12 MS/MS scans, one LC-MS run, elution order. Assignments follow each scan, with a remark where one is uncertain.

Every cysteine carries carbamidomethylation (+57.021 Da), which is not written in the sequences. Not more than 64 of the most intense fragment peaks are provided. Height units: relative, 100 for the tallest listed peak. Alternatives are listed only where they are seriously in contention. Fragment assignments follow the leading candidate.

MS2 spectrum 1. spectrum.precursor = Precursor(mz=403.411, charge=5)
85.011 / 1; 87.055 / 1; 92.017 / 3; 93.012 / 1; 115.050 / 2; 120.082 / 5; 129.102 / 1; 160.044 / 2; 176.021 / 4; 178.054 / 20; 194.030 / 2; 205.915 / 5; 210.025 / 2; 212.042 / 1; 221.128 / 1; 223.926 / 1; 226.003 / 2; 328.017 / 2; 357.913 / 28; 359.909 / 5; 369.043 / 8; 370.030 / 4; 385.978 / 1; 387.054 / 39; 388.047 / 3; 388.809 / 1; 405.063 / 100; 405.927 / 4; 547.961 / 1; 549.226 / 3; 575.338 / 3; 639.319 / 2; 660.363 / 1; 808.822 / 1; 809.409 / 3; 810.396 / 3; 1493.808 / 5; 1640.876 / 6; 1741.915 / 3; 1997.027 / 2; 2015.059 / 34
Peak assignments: 120.08 -> imm F, 115.05 -> b2, 129.10 -> y1-H2O, 87.06 -> a2
Plausible peptides: {"GGGTTFAARPQDHSQKLNK": "60%"}

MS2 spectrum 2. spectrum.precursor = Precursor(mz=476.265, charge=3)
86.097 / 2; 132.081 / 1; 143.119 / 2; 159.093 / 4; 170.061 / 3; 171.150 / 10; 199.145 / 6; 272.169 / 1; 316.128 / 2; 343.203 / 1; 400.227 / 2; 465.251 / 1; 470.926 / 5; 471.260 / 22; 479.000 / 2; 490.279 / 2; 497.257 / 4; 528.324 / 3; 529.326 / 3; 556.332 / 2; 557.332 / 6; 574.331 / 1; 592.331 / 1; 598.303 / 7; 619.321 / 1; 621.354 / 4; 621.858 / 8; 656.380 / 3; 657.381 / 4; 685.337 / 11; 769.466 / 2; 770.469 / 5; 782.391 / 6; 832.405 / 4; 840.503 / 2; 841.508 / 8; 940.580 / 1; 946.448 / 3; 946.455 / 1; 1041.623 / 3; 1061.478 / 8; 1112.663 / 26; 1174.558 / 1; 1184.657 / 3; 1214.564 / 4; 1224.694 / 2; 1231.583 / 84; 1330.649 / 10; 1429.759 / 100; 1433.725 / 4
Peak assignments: 159.09 -> imm W, 528.32 -> y4, 656.38 -> y5, 840.50 -> y7, 556.33 -> y10++, 400.23 -> y3, 316.13 -> b2, 86.10 -> imm L/I, 769.47 -> y6, 272.17 -> y2
Plausible peptides: {"WEATVALQKQPR": "90%"}

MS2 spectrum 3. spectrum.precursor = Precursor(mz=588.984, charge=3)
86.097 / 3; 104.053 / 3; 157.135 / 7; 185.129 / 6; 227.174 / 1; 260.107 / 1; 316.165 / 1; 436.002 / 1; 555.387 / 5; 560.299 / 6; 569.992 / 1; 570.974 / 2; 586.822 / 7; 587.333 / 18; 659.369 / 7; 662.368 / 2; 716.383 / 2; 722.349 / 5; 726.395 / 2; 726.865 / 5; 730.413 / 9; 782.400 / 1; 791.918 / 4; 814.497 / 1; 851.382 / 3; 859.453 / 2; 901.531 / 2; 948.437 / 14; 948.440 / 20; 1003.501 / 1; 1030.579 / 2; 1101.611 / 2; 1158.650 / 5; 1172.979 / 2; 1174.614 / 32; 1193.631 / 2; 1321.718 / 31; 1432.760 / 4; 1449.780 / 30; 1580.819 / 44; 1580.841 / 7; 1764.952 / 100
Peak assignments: 1580.82 -> y13, 1321.72 -> y11, 1449.78 -> y12, 157.14 -> a2, 185.13 -> b2, 1158.65 -> y10, 1432.76 -> y12-NH3, 86.10 -> imm L/I, 104.05 -> imm M, 716.38 -> y12-H2O++, 782.40 -> y13-NH3++, 316.17 -> b3
Plausible peptides: {"ALMQYDETLRGALRK": "90%"}

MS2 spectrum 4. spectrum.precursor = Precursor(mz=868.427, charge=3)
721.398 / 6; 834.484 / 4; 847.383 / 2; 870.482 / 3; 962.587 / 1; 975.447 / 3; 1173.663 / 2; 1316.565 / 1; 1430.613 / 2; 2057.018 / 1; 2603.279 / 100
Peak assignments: 2603.28 -> p, 721.40 -> y6, 834.48 -> y7, 975.45 -> b9, 1430.61 -> b13, 847.38 -> b8, 1173.66 -> y10, 962.59 -> y8, 2057.02 -> y17, 1316.57 -> b12
Plausible peptides: {"SGSAMLHYQPEDNPNKIINVGYR": "90%"}

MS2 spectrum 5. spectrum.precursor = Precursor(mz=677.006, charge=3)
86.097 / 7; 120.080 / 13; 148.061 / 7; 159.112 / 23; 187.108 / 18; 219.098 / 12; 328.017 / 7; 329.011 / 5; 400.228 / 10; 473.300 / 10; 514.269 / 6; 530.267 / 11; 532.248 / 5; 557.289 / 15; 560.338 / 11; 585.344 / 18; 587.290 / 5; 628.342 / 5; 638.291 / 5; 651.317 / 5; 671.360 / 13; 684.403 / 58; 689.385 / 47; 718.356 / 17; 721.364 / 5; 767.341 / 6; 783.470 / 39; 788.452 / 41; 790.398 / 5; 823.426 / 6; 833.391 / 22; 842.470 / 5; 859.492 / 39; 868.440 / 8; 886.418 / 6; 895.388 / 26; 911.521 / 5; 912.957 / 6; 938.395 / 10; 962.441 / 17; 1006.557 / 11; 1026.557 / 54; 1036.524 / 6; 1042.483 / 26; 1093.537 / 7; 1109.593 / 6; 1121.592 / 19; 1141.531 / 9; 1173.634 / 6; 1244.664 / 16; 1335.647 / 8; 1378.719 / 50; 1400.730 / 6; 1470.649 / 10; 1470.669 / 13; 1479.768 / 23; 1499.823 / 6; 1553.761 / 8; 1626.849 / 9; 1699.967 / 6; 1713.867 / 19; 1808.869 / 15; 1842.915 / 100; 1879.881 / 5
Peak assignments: 1842.92 -> y17, 1378.72 -> y13, 1479.77 -> y14, 159.11 -> a2, 1713.87 -> y16, 187.11 -> b2, 120.08 -> imm F, 1626.85 -> y15, 868.44 -> y8, 86.10 -> imm L/I, 912.96 -> y17-H2O++, 1109.59 -> y10, 532.25 -> b5-H2O, 721.36 -> y7
Plausible peptides: {"SVESFTPTALQFTHGAAHK": "90%"}

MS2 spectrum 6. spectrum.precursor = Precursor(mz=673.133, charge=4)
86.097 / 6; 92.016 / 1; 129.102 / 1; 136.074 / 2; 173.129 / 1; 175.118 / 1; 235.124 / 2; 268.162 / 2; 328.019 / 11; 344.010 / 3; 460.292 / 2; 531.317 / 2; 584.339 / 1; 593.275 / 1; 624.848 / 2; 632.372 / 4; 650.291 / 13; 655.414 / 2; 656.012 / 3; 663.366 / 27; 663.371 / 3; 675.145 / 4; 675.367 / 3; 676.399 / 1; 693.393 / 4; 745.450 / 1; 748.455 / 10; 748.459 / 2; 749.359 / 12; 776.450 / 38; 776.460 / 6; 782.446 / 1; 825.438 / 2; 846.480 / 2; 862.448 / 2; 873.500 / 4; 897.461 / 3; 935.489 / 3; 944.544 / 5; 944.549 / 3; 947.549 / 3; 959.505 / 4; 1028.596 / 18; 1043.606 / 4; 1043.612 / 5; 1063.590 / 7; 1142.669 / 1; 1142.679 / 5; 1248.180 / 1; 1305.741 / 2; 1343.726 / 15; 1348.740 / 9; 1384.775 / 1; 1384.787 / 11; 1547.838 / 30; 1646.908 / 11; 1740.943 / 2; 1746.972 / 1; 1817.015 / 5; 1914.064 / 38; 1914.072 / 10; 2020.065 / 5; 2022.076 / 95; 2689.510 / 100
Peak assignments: 2689.51 -> p, 776.45 -> b7, 1547.84 -> y15, 1028.60 -> y10, 1646.91 -> y16, 1914.07 -> y19, 748.46 -> a7, 86.10 -> imm L/I, 944.54 -> b9, 1043.61 -> b10, 1817.02 -> y18, 1142.68 -> b11, 873.50 -> b8, 663.37 -> b6, 1740.94 -> b17-H2O, 136.07 -> imm Y, 531.32 -> b5-H2O, 1305.74 -> b12, 676.40 -> y20+++, 1384.78 -> y14, 129.10 -> y1-H2O
Plausible peptides: {"LRHAANIPAVVYGGNKPAESVTILAK": "90%"}

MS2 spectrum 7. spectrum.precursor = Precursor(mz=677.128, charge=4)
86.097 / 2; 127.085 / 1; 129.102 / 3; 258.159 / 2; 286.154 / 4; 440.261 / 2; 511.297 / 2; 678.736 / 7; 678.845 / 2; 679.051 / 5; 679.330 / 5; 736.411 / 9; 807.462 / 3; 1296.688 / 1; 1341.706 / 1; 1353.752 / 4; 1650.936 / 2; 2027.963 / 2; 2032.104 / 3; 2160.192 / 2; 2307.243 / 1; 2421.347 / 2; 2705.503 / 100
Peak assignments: 2705.50 -> p, 736.41 -> y7, 286.15 -> b2, 2032.10 -> y19, 807.46 -> y22+++, 440.26 -> y4, 2160.19 -> y20, 511.30 -> y5, 258.16 -> a2, 86.10 -> imm L/I, 2307.24 -> y21
Plausible peptides: {"VWIFKGEVIGGRQEELKPQAPAPR": "90%"}

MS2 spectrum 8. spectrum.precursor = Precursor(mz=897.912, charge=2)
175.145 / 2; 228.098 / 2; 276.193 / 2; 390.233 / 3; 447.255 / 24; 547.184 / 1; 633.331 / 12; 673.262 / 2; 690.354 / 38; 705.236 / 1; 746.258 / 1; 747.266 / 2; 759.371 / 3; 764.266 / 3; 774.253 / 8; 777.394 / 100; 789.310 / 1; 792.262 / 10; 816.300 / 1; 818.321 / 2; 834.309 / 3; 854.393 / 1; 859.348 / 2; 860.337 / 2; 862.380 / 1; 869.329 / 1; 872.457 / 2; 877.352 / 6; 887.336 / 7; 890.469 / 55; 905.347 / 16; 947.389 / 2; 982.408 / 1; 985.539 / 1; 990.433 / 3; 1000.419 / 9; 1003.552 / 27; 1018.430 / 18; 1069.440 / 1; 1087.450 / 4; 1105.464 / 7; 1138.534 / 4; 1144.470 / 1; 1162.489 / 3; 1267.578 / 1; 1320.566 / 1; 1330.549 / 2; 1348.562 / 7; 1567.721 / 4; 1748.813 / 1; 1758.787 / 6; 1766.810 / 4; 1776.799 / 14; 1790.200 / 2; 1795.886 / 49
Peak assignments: 777.39 -> y7, 890.47 -> y8, 1018.43 -> b9, 905.35 -> b8, 1000.42 -> b9-H2O, 887.34 -> b8-H2O, 1105.46 -> b10, 1348.56 -> b12, 877.35 -> a8, 1087.45 -> b10-H2O, 990.43 -> a9, 1330.55 -> b12-H2O, 872.46 -> y8-H2O, 818.32 -> b7, 1320.57 -> a12, 854.39 -> y15++
Plausible peptides: {"SDEEIDESISWGGKSR": "70%"}

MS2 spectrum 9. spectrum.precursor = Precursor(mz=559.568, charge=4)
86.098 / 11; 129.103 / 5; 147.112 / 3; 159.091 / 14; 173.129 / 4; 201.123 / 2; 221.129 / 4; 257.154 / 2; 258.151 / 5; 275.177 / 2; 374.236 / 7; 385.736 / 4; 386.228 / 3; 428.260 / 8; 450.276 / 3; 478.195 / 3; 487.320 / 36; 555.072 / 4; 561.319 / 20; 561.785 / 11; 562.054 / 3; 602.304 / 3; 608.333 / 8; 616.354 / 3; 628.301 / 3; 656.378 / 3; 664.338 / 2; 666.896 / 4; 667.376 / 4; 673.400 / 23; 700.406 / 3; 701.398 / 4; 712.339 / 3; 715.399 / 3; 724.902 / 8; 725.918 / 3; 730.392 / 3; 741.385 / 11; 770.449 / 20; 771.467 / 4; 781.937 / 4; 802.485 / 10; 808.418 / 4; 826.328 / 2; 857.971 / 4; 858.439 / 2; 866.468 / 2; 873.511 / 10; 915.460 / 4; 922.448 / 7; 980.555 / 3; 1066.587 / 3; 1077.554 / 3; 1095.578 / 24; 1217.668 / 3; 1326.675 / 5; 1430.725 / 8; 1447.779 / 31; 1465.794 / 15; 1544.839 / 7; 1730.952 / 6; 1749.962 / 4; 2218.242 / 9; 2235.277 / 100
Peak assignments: 487.32 -> y4, 1447.78 -> b13-H2O, 673.40 -> y5, 770.45 -> y6, 1465.79 -> b13, 159.09 -> imm W, 86.10 -> imm L/I, 724.90 -> b13-NH3++, 608.33 -> b6-H2O, 374.24 -> y3, 1544.84 -> b14-H2O, 1730.95 -> b15-H2O, 129.10 -> y1-H2O, 555.07 -> p-H2O++++, 385.74 -> y6++, 666.90 -> b12-H2O++, 781.94 -> b14++, 1749.96 -> y15-H2O, 667.38 -> b12-NH3++, 173.13 -> int TV-CO, 450.28 -> b4-H2O, 147.11 -> y1, 656.38 -> y5-NH3, 866.47 -> b15-NH3++, 201.12 -> int TV
Plausible peptides: {"ELKPGTVIRLENDPWLVQK": "90%"}

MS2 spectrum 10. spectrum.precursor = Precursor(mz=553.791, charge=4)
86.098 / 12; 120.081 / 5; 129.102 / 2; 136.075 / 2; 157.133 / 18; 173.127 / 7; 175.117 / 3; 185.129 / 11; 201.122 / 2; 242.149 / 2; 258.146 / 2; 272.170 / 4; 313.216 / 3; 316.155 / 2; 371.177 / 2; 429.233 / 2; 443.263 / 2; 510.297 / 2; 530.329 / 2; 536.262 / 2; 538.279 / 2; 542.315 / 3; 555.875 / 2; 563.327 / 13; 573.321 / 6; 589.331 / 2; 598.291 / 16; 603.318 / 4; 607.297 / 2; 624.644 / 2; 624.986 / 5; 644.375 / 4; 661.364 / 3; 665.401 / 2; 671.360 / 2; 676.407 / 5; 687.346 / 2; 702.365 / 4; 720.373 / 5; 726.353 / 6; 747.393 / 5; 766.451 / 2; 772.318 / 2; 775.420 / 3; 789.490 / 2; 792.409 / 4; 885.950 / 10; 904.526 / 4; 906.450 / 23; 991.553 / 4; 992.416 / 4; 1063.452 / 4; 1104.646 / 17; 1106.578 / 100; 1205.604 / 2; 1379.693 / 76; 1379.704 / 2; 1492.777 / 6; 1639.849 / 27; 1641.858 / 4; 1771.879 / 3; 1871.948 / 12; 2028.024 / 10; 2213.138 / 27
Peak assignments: 1106.58 -> p++, 1379.69 -> y11, 1639.85 -> y13, 157.13 -> a2, 86.10 -> imm L/I, 1871.95 -> y15, 185.13 -> b2, 885.95 -> y14++, 2028.02 -> y17, 1492.78 -> y12, 720.37 -> b7, 120.08 -> imm F, 702.37 -> b7-H2O, 175.12 -> y1, 242.15 -> b3, 624.64 -> y15+++, 258.15 -> int GVT, 136.08 -> imm Y
Plausible peptides: {"ALGVTMFLPEEDRYSLSKR": "90%"}

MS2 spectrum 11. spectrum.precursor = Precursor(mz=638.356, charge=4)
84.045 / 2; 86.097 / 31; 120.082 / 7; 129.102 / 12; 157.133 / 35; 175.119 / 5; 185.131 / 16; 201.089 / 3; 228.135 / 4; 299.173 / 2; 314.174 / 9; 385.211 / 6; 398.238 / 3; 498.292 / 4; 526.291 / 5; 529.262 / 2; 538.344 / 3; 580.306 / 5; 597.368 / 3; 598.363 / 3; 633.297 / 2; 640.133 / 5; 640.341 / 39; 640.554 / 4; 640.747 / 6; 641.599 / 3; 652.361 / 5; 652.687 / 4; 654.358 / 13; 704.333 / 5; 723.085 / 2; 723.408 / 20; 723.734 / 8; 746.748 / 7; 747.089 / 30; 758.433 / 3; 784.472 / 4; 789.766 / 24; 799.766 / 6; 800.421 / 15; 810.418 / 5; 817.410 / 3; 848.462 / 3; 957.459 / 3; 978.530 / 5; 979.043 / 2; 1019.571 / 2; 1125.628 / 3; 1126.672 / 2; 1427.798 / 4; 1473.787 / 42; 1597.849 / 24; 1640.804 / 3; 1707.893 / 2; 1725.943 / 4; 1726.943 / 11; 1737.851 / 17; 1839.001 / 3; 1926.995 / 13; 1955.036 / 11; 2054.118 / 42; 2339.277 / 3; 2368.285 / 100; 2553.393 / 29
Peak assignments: 157.13 -> a2, 86.10 -> imm L/I, 1597.85 -> y15, 185.13 -> b2, 314.17 -> b3, 385.21 -> b4, 175.12 -> y1, 498.29 -> b5, 1725.94 -> y16, 1839.00 -> y17, 597.37 -> b6, 1125.63 -> b11, 1707.89 -> y16-H2O, 84.05 -> imm E-H2O
Plausible peptides: {"ALEALVDLKGDNADQNVGIAVLRR": "90%"}

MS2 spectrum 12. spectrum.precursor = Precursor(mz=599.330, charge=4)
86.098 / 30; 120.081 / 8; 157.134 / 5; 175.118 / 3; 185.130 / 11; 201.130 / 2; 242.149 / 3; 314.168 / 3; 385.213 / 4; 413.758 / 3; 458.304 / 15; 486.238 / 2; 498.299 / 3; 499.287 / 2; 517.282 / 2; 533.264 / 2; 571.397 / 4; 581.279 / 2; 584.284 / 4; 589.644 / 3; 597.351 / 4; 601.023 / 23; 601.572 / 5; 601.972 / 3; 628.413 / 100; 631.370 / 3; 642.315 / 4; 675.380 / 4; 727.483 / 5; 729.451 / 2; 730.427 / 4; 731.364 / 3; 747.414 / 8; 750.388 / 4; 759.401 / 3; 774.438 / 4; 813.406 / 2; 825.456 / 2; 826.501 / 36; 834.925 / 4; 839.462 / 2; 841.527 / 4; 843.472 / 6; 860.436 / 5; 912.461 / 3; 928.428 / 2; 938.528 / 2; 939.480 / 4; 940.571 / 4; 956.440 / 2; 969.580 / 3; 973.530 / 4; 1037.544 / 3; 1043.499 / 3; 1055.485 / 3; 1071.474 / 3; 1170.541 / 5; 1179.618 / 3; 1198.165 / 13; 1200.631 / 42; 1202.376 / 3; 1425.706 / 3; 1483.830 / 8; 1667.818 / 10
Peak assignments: 628.41 -> y6, 86.10 -> imm L/I, 458.30 -> y4, 185.13 -> b2, 1667.82 -> b16, 157.13 -> a2, 727.48 -> y7, 841.53 -> y8, 571.40 -> y5, 597.35 -> b6, 385.21 -> b4, 242.15 -> int GIA, 1425.71 -> b14, 175.12 -> y1, 498.30 -> b5, 969.58 -> y9, 314.17 -> b3, 912.46 -> b18++, 825.46 -> b8
Plausible peptides: {"ALEALVDLKGDNADQNVGIAVLR": "99%"}

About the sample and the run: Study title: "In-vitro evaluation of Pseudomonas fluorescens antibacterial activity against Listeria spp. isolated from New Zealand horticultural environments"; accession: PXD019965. Sample origin: Pseudomonas fluorescens. Cultures grown 24 h in BHI broth, pelleted; whole-cell lysates urea-denatured, cysteines alkylated with iodoacetamide, trypsin digested; nanoLC-MS/MS on TripleTOF 6600 with information-dependent acquisition, ProteinPilot search against UniProt P. fluorescens. Experimental condition: material: cells; medium: BHI broth; time: 24 h growth; extract: whole-cell lysate, tryptic digest. Cleavage enzyme: trypsin. What were the spectra measured on? TripleTOF 6600.